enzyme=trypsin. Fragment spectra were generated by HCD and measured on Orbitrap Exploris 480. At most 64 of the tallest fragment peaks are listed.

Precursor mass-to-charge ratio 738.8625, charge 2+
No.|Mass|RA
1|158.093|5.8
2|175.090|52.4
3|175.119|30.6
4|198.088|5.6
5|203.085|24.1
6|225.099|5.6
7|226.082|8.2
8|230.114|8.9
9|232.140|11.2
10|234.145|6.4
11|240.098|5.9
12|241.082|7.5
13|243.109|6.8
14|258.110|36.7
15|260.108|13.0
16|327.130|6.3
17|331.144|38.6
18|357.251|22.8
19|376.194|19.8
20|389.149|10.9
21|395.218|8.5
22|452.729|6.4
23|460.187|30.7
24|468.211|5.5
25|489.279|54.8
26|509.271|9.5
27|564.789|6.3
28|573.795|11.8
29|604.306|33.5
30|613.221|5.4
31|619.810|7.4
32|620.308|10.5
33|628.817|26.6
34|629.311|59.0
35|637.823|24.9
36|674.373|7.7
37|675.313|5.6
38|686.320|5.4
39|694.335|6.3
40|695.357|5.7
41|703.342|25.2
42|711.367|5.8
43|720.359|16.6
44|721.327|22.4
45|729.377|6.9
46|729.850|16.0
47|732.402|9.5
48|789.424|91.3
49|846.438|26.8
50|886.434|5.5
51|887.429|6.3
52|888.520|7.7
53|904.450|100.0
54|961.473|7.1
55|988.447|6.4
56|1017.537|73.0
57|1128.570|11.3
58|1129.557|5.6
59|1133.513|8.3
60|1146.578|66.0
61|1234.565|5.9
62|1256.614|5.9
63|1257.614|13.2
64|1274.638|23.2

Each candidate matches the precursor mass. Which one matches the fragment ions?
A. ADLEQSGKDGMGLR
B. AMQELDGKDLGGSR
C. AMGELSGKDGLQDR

B

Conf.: near certain
Labelled peaks: 158.093: y1-NH3; 175.090: a2; 175.119: y1; 203.085: b2; 230.114: int QE-CO; 240.098: int QE-H2O; 258.110: int QE; 260.108: int MQ; 331.144: b3; 376.194: y4; 389.149: int MQE; 395.218: y8²⁺; 452.729: y9²⁺; 460.187: b4; 489.279: y5; 509.271: y10²⁺; 564.789: y11-H2O²⁺; 573.795: y11²⁺; 604.306: y6; 628.817: y12-H2O²⁺; 629.311: y12-NH3²⁺; 637.823: y12²⁺; 694.335: y13-H2O²⁺; 703.342: y13²⁺; 729.850: precursor-H2O²⁺; 732.402: y7; 789.424: y8; 886.434: y9-H2O; 887.429: y9-NH3; 904.450: y9; 988.447: b9; 1017.537: y10; 1128.570: y11-H2O; 1129.557: y11-NH3; 1146.578: y11; 1257.614: y12-NH3; 1274.638: y12